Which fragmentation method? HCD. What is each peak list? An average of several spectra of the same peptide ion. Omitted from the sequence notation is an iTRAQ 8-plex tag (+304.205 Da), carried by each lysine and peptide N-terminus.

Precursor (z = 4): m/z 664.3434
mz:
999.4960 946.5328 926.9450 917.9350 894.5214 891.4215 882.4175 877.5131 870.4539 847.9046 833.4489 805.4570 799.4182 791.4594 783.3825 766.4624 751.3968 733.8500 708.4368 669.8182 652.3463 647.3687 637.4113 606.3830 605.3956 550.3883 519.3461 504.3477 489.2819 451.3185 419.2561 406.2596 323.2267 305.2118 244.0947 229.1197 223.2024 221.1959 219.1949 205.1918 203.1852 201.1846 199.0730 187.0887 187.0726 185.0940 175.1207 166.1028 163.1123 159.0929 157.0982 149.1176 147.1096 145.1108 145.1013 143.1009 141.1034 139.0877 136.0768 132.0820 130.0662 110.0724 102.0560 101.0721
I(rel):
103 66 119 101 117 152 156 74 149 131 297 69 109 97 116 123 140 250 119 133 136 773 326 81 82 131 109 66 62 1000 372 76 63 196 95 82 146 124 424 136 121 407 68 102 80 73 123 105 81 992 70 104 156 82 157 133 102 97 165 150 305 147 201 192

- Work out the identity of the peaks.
  101.07 is Imm-Q; 102.06 is Imm-E; 159.09 is Imm-W; 244.09 is int GEG; 305.21 is whole tag; 419.26 is b1; 451.32 is y1; 504.35 is a2; 550.39 is y2; 647.37 is b3; 766.46 is y4; 805.46 is a4; 833.45 is b4; 894.52 is y5; 946.53 is b5

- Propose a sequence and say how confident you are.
  NIDWLDGEGNDQVQESVK (prob. 99%)

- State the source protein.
  Respiratory nitrate reductase 1 alpha chain (narG, P09152), residues 1230 to 1247.

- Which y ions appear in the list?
  y1, y2, y4 and y5.

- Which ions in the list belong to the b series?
  b1, b3, b4 and b5.